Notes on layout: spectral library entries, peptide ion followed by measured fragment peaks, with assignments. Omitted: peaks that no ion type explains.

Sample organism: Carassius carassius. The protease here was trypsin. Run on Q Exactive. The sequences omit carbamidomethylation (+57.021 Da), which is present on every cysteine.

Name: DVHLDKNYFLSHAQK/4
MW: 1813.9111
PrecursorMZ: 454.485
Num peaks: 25
187.108 100 a2
200.103 5 int. AQ
215.104 8 b2
242.137 7 y4++
251.149 10 int. HL
334.153 13 b3-H2O
346.208 32 y3
352.161 44 b3
366.178 12 int. HLD
400.961 28 y13++++
401.212 11 y13++++ M+1
403.195 14 b7-NH3++
415.728 14 y7++
450.224 29 p-NH3++++
465.244 11 b4
483.264 27 y4
497.259 38 y8++
553.272 9 y5-NH3
570.298 74 y5
580.273 18 b5
675.853 10 y11++
683.385 75 y6
830.456 30 y7
907.963 63 p++
1600.820 99 y13
Estimated probability: 99%

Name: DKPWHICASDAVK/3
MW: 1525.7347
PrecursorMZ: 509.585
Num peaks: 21
223.155 2 int. HI-CO
226.118 29 b2-H2O
226.154 2 int. KP
227.102 3 b2-NH3
244.128 4 b2
251.150 3 int. HI
256.144 7 int. PW-CO
284.139 11 int. PW
317.218 10 y3
421.197 14 int. PWH
471.242 3 y12+++
548.247 3 b9++
590.314 14 y6
605.766 9 b10++
633.300 4 y11-H2O++
664.312 5 b5
750.344 49 y7
863.425 37 y8
1000.491 72 y9
1186.566 17 y10
1283.620 100 y11
Estimated probability: 99%

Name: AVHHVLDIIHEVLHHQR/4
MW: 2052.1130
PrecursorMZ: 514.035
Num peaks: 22
158.092 2 y1-NH3
175.119 14 y1
220.622 10 y3++
290.160 7 b3-H2O
303.178 6 y2
308.171 4 b3
390.214 4 y9+++
440.236 29 y3
443.254 4 b8++
459.749 6 y7++
465.245 5 int. HVLD
479.261 6 int. DIIH
544.296 14 b5
577.297 14 y4
690.377 14 y5
772.408 34 b7
789.442 18 y6
885.498 8 b8
918.491 24 y7
1055.552 100 y8
1509.823 27 y12
1745.964 13 y14
Estimated probability: 99%

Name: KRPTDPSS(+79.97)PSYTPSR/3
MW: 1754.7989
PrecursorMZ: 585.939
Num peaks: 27
157.097 3 int. PS-CO
167.082 4 int. PS-H2O
175.119 6 y1
185.091 8 int. PS
268.177 8 b2-NH3
285.203 5 b2
291.156 2 b5-NH3++
314.134 2 int. PTD
342.176 2 y3-NH3
359.204 21 y3
391.709 2 b7++
460.251 24 y4
482.230 2 y9-H3PO4++
580.325 5 b5-H2O
581.309 12 b5-NH3
598.332 100 b5
605.304 5 y5-H2O
623.315 35 y5
692.336 6 y6-H2O
695.378 15 b6
710.347 37 y6
764.400 9 b7-H2O
807.401 64 y7
851.438 36 b8-H3PO4
876.420 66 y8-H3PO4
1158.485 13 y10
1755.814 24 p
Estimated probability: 98%

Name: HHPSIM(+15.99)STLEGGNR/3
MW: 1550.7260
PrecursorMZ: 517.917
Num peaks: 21
175.119 31 y1
215.138 4 int. TL
235.119 4 int. HP
243.133 4 int. LE
272.134 6 y2-NH3
275.125 48 b2
289.162 15 y2
394.677 6 b7-H2O++
403.204 88 y4
417.214 4 y8++
441.198 8 b4-H2O
459.211 6 b4
514.242 8 y5-H2O
532.246 100 y5
554.279 10 b5-H2O
572.295 40 b5
645.336 78 y6
719.333 52 b6
746.377 7 y7
833.403 38 y8
889.397 44 b8-H2O
Estimated probability: 99%